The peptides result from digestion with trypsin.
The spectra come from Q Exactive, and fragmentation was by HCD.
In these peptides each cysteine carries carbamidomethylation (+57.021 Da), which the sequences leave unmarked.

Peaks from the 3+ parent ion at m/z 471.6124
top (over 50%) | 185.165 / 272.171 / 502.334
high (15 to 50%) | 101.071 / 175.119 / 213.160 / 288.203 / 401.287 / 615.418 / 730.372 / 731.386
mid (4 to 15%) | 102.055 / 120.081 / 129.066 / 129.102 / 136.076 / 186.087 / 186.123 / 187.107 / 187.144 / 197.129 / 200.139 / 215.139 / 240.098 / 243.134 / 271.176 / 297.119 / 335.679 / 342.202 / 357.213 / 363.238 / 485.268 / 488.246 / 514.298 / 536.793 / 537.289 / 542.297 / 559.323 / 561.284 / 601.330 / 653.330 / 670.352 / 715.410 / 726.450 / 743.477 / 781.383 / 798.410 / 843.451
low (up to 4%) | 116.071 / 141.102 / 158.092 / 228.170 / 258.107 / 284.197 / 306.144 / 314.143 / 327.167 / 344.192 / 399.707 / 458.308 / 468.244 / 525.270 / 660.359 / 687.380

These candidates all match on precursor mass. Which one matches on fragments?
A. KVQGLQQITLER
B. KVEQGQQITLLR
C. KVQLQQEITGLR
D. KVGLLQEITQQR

Answer: B
The b and y ion matches total 2 for A, 14 for B, 3 for C and 2 for D.

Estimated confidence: secure, 99%
Fragment annotation: 101.071 [imm. Q], 102.055 [imm. E], 158.092 [y_1-NH3], 175.119 [y_1], 228.170 [b_2], 271.176 [y_2-NH3], 288.203 [y_2], 314.143 [internal-QGQ], 327.167 [b_6-NH3^2], 335.679 [b_6^2], 357.213 [b_3], 363.238 [y_6-H2O^2], 399.707 [b_7^2], 401.287 [y_3], 468.244 [b_4-NH3], 485.268 [b_4], 502.334 [y_4], 514.298 [a_5], 525.270 [b_5-NH3], 542.297 [b_5], 615.418 [y_5], 653.330 [b_6-NH3], 670.352 [b_6], 726.450 [y_6-NH3], 743.477 [y_6], 781.383 [b_7-NH3], 798.410 [b_7]